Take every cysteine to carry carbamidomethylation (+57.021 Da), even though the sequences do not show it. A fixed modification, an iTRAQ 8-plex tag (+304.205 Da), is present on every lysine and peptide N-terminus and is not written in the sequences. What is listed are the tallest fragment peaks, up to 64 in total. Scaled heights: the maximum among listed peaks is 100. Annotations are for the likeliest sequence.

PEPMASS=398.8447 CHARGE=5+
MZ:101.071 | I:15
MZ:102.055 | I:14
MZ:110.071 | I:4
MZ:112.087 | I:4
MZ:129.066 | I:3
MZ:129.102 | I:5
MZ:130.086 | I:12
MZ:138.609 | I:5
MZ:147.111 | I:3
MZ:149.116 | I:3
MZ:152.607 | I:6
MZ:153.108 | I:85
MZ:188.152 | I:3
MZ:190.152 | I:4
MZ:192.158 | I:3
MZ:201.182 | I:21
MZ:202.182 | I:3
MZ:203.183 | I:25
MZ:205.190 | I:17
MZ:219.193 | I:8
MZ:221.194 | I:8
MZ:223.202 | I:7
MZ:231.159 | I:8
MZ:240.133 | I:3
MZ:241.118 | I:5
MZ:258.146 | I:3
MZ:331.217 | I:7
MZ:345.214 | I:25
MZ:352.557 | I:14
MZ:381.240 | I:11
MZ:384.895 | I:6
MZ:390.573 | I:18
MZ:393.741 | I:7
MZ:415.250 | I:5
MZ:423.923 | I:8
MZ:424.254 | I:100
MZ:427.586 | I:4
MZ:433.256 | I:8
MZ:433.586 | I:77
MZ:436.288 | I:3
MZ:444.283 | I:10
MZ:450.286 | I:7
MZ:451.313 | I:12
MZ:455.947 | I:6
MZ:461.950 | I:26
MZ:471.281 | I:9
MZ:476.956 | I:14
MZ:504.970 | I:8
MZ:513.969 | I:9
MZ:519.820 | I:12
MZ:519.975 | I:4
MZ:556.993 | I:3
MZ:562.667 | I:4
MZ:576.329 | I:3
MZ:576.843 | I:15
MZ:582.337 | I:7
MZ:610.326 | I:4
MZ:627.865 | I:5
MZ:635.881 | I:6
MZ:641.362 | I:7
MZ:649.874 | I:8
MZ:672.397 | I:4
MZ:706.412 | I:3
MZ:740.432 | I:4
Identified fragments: 451.31 y1+; 231.16 b1++; 345.21 b3++; 393.74 b4++; 450.29 b5++; 352.56 b6+++; 390.57 b7+++; 649.87 b8++; 433.59 b8+++; 706.41 b9++; 471.28 b9+++; 513.97 b10+++; 672.40 b3-NH3+; 519.82 b6-NH3++; 576.84 b7-NH3++; 641.36 b8-NH3++; 610.33 PLRNE internal; 101.07 Imm-Q; 102.06 Imm-E; 112.09 Imm-R-NH3
Best candidate: RVEPLRNELQK
Assignment confidence: very strong
Chemical formula: C73[13C]14H152N26[15N]2O24
Mass error: -3.7 ppm
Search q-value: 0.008
Measured neutral mass: 1989.187 Da
Order taken from the database: V2-E3

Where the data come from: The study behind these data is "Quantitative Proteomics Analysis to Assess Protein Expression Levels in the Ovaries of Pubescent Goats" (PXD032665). The sample derives from Capra hircus. The sample: strain: Anhui white goat; material: ovary; itraq mix: prepubertal and pubertal ovaries. Proteins were subjected to digestion with trypsin. The mass spectrometer used for acquisition was Q Exactive HF.